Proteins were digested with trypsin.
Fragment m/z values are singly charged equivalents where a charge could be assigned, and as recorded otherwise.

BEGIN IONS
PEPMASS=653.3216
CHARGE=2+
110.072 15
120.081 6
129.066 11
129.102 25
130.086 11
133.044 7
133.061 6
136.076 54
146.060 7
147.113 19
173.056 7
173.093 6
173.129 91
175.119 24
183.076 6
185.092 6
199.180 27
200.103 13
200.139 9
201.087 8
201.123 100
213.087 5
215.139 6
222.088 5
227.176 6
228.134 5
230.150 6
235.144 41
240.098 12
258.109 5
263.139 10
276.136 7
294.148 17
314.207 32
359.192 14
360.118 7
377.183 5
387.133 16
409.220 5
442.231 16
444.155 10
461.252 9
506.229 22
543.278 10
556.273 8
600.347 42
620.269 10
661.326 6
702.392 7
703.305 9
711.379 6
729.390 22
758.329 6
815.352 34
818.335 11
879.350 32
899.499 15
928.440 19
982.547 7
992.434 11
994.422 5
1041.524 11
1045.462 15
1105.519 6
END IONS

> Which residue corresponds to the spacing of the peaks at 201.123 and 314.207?
The difference is 113.084, which corresponds to leucine or isoleucine (L/I), residue mass 113.084.

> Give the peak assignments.
201.123 b2, 173.129 a2, 815.352 y8-CH4SO, 879.350 y8, 314.207 b3, 129.102 y1-H2O, 506.229 y4, 147.113 y1, 928.440 y9-CH4SO, 294.148 y2, 442.231 y4-CH4SO, 1041.524 y10-CH4SO, 130.086 y1-NH3, 992.434 y9, 620.269 y5, 556.273 y5-CH4SO, 276.136 y2-H2O, 230.150 y2-CH4SO, 1105.519 y10, 758.329 y7-CH4SO

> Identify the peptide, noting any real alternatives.
TVLIGSDNPDM(ox)K (confidence 99%)

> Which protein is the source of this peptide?
Armadillo-like helical domain-containing protein 3 (LOC118276183, A0A2H1VNB8, Spodoptera frugiperda), residues 119 to 130.

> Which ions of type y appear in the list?
y1, y2, y4, y5, y8, y9 and y10.